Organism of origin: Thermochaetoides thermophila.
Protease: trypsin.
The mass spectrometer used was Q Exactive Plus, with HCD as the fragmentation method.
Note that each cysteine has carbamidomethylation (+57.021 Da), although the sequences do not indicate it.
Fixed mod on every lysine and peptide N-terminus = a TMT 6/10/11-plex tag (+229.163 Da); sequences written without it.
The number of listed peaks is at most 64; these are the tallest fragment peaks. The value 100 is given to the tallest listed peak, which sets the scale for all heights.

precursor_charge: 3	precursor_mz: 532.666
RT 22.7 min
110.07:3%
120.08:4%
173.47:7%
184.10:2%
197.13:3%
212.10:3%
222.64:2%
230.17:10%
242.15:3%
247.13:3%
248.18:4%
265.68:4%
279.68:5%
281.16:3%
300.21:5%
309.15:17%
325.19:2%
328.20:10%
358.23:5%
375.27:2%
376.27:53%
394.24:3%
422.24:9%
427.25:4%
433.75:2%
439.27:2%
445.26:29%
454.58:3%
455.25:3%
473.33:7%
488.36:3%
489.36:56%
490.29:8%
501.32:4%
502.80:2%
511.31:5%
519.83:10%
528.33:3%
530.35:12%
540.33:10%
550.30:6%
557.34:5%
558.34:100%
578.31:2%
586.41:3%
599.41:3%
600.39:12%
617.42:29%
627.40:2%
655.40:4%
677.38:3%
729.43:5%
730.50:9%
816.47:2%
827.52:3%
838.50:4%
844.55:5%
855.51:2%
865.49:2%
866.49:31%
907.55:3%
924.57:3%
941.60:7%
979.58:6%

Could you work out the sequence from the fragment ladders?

With m/z 532.666 and charge 3+, the precursor has a neutral mass of 1594.976 Da.

y fragments, read from the C-terminus, starting with one water and one proton (19.018):
y1 376.27: +357.25 = K(+229.16)
y2 489.36: +113.09 = L/I
y3 617.42: +128.06 = Q
y4 730.50: +113.08 = L/I
y5 844.55: +114.05 = N
y6 941.60: +97.05 = P
The whole peptide (MH+) lies 654.38 above the last y ion, matching a stretch that the mass alone does not identify

b series (read from the N-terminus; start 1.007, a proton):
b1 358.23: +357.22 = Q with the terminal +229.16
b2 445.26: +87.03 = S
b3 558.34: +113.08 = L/I
b4 655.40: +97.06 = P
b6 866.49: +211.09 = tentatively N + P, order unknown
b7 979.58: +113.09 = L/I
From the last b ion up to MH+ less water: 598.39 = a stretch that the mass alone does not identify

Sequence matched: QSLPPNLQIK (theoretical mass 1594.981 Da). Note that the steps do not separate L from I.

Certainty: 99%
What each peak is:
* 558.34 = b3
* 489.36 = y2
* 376.27 = y1
* 866.49 = b6
* 617.42 = y3
* 445.26 = b2
* 309.15 = internal-PPN
* 530.35 = a3
* 600.39 = y3-NH3
* 540.33 = b3-H2O
* 230.17 = cleaved tag
* 519.83 = y7²⁺
* 422.24 = internal-LPPN
* 730.50 = y4
* 941.60 = y6
* 550.30 = internal-PPNLQ
* 979.58 = b7
* 358.23 = b1
* 844.55 = y5
* 511.31 = y7-NH3²⁺
* 427.25 = b2-H2O
* 655.40 = b4
* 838.50 = a6
* 242.15 = internal-LQ
* 212.10 = internal-PN
* 924.57 = y6-NH3
* 599.41 = y3-H2O
* 827.52 = y5-NH3
* 627.40 = a4
* 325.19 = internal-PNL